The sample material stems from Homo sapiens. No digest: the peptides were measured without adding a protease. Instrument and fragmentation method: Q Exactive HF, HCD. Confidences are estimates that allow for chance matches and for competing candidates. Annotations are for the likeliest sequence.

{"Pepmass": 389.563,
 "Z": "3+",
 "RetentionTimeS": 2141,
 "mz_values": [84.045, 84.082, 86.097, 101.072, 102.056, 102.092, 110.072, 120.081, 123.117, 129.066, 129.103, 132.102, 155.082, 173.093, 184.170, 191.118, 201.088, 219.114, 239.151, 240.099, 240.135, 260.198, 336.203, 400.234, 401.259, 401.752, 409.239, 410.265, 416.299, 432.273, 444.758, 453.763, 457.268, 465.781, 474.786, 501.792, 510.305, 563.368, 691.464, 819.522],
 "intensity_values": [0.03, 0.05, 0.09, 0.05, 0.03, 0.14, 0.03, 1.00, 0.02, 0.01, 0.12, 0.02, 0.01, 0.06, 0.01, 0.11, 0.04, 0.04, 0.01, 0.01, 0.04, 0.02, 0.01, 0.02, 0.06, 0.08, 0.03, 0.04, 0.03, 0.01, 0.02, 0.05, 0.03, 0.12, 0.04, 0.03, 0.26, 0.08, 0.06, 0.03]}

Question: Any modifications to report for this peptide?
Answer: Nope.

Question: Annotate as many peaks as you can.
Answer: 120.08: imm. F | 510.31: y8 2+ | 465.78: y7-H2O 2+ | 191.12: a2 | 86.10: imm. L/I | 563.37: y4 | 401.75: y6-NH3 2+ | 173.09: internal AE-CO | 691.46: y5 | 101.07: imm. Q | 84.08: imm. K-NH3 | 201.09: internal AE | 474.79: y7 2+ | 219.11: b2 | 410.27: y6 2+ | 501.79: y8-NH3 2+ | 819.52: y6 | 416.30: y3 | 84.05: imm. E-H2O | 102.06: imm. E | 132.10: y1 | 260.20: y2 | 432.27: internal KFR

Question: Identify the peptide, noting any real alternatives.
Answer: FAEQKFRKL (0.99)